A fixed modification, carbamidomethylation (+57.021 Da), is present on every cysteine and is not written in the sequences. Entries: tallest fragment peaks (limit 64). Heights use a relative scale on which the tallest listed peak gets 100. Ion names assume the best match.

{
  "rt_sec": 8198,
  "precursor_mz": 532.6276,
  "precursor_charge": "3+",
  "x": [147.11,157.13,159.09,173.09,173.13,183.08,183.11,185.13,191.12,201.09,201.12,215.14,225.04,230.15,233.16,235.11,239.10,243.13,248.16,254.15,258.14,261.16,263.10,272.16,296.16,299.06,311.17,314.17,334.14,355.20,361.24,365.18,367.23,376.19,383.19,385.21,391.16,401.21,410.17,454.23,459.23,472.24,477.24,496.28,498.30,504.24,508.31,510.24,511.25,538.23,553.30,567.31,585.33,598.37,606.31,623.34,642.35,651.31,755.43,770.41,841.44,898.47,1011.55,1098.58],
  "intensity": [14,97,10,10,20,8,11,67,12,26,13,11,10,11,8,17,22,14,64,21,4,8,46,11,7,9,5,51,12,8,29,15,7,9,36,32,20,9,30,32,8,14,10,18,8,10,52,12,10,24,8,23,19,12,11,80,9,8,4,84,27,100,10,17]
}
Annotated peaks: 147.11 -> y1 | 157.13 -> a2 | 173.09 -> internal-EA-CO | 173.13 -> internal-LS-CO | 183.08 -> internal-EA-H2O | 183.11 -> internal-LS-H2O | 185.13 -> b2 | 201.09 -> internal-EA | 201.12 -> internal-LS | 215.14 -> internal-IT | 230.15 -> y2-H2O | 233.16 -> internal-FI-CO | 235.11 -> internal-FD-CO | 243.13 -> internal-LE | 248.16 -> y2 | 254.15 -> internal-ALS-H2O | 258.14 -> internal-SLG | 261.16 -> internal-FI | 263.10 -> internal-FD | 272.16 -> internal-ALS | 296.16 -> b3-H2O | 314.17 -> b3 | 334.14 -> internal-AFD | 361.24 -> y3 | 376.19 -> internal-DFI | 385.21 -> b4 | 391.16 -> internal-GAFD | 401.21 -> internal-EALS | 410.17 -> internal-FDF | 477.24 -> internal-DFIT | 498.30 -> b5 | 508.31 -> y4 | 567.31 -> b6-H2O | 585.33 -> b6 | 606.31 -> y5-NH3 | 623.34 -> y5 | 755.43 -> b8 | 770.41 -> y6 | 841.44 -> y7 | 898.47 -> y8 | 1011.55 -> y9 | 1098.58 -> y10
Peptide: ALEALSLGAFDFITK
Est. probability: 99%
Formula: C75H118N16O22; Precursor error: +0.2 ppm; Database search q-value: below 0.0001; Residues the ladder does not order: A1-L2

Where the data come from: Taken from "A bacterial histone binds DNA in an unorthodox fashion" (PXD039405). Digest: trypsin. The technique used to fragment the peptides was HCD.